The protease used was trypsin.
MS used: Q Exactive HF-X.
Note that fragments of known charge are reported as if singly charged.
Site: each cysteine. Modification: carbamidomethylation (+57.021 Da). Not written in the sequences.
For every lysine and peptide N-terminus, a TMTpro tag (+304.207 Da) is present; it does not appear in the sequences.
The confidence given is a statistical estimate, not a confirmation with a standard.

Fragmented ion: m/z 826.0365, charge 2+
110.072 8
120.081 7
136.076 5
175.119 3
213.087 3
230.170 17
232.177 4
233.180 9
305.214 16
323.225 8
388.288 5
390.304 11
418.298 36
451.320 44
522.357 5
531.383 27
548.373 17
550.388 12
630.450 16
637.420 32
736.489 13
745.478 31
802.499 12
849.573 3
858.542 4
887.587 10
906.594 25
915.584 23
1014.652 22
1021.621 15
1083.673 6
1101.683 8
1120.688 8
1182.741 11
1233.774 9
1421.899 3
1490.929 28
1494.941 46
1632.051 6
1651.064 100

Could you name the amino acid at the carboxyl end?
K, that is, lysine.

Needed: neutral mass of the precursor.
That works out to 1650.058 Da: (m/z − 1.00728) × 2.

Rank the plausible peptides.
{"LLVDGLVSVK": 0.99}

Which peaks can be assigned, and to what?
- 305.214: intact tag
- 390.304: a1
- 418.298: b1
- 451.320: y1
- 531.383: b2
- 550.388: y2
- 630.450: b3
- 637.420: y3
- 736.489: y4
- 745.478: b4
- 802.499: b5
- 849.573: y5
- 887.587: a6
- 906.594: y6
- 915.584: b6
- 1014.652: b7
- 1021.621: y7
- 1083.673: b8-H2O
- 1101.683: b8
- 1120.688: y8
- 1182.741: b9-H2O
- 1233.774: y9
- 1651.064: precursor